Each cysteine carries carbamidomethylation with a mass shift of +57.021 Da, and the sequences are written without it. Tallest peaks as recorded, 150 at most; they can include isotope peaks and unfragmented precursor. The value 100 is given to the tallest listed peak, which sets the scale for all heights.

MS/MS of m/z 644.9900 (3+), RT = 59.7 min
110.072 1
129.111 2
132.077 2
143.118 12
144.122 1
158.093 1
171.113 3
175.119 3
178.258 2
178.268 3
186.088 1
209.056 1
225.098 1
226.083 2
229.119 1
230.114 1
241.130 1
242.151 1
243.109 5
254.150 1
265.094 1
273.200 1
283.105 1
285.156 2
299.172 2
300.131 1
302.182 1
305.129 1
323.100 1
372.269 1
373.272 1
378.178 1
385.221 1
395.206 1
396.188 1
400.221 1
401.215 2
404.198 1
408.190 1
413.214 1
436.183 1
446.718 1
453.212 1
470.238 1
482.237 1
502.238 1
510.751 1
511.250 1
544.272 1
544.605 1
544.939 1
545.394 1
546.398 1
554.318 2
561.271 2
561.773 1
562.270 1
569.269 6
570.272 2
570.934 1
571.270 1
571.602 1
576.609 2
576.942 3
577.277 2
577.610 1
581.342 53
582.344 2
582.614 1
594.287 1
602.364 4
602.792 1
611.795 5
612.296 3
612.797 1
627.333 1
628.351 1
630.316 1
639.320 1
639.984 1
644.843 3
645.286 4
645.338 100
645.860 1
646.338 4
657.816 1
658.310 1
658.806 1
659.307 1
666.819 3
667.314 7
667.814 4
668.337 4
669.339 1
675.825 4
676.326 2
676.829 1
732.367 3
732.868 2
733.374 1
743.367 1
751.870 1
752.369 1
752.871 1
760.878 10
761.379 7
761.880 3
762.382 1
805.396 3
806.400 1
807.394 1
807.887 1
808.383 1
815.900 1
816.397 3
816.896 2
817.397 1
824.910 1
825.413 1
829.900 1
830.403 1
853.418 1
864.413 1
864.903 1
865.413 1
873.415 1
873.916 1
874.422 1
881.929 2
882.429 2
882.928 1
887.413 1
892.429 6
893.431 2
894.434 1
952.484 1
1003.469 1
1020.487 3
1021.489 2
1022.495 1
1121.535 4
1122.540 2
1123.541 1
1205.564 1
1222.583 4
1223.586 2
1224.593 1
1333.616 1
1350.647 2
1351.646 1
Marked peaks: 175.119 y1 +R, 395.206 y3 +GY, 482.237 y4 +S, 569.269 y5 +S, 668.337 y6 +V, 805.396 y7 +H, 892.429 y8 +S, 446.718 y8²⁺, 1020.487 y9 +Q, 510.751 y9²⁺, 1121.535 y10 +T, 561.271 y10²⁺, 1222.583 y11 +T, 611.795 y11²⁺, 1350.647 y12 +Q, 675.825 y12²⁺, 732.367 y13²⁺ +L, 760.878 y14²⁺ +G, 824.910 y15²⁺ +Q, 881.929 y16²⁺ +N, 171.113 b2 +GI, 285.156 b3 +N, 413.214 b4 +Q, 470.238 b5 +G, 158.093 y1-NH3, 378.178 y3-NH3, 1003.469 y9-NH3, 502.238 y9-NH3²⁺, 1205.564 y11-NH3, 602.792 y11-H2O²⁺, 1333.616 y12-NH3, 666.819 y12-H2O²⁺, 667.314 y12-NH3²⁺, 751.870 y14-H2O²⁺, 752.369 y14-NH3²⁺, 815.900 y15-H2O²⁺, 816.397 y15-NH3²⁺, 873.415 y16-NH3²⁺, 396.188 b4-NH3, 453.212 b5-NH3, 143.118 a2, 385.221 a4, 639.320 prec-NH3³⁺, 186.088 QG internal, 225.098 SH internal, 230.114 QT internal, 242.151 LQ internal, 243.109 NQ internal, 299.172 QGL internal, 300.131 NQG internal, 400.221 GLQT internal, 110.072 H immonium, 144.122 a2 iso1, 511.250 y9²⁺ iso1, 561.773 y10²⁺ iso1, 562.270 y10²⁺ iso2, 570.272 y5 iso1, 612.296 y11²⁺ iso1, 612.797 y11²⁺ iso2, 667.814 y12-NH3²⁺ iso1, 669.339 y6 iso1, 676.326 y12²⁺ iso1, 676.829 y12²⁺ iso2, 732.868 y13²⁺ iso1, 733.374 y13²⁺ iso2, 752.871 y14-NH3²⁺ iso1, 761.379 y14²⁺ iso1, 761.880 y14²⁺ iso2, 762.382 y14²⁺ iso3, 806.400 y7 iso1, 816.896 y15-NH3²⁺ iso1, 817.397 y15-NH3²⁺ iso2, 825.413 y15²⁺ iso1, 873.916 y16-NH3²⁺ iso1, 874.422 y16-NH3²⁺ iso2, 882.429 y16²⁺ iso1, 882.928 y16²⁺ iso2, 893.431 y8 iso1, 894.434 y8 iso2, 1021.489 y9 iso1, 1022.495 y9 iso2, 1122.540 y10 iso1, 1123.541 y10 iso2, 1223.586 y11 iso1, 1224.593 y11 iso2, 1351.646 y12 iso1
Peptide call: GINQGLQTTQSHVSSGYR (99%)
Calculated monoisotopic mass: 1931.9450 Da
Precursor mass error: +1.7 ppm
Backbone bonds with an ion: 15 of 17
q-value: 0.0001
Organism: Rhizobium etli
Precursor neutral mass: 1931.948 Da

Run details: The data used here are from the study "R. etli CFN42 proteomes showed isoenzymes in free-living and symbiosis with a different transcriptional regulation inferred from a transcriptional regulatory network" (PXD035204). This sample is of Rhizobium etli CFN 42 origin. Sample details: strain: CFN42; material: free-living cells; setting: free-living culture; time: 6 h growth; medium: minimal medium with ammonium chloride and succinate. Protein cleavage by trypsin. Spectra were recorded on LTQ using HCD fragmentation.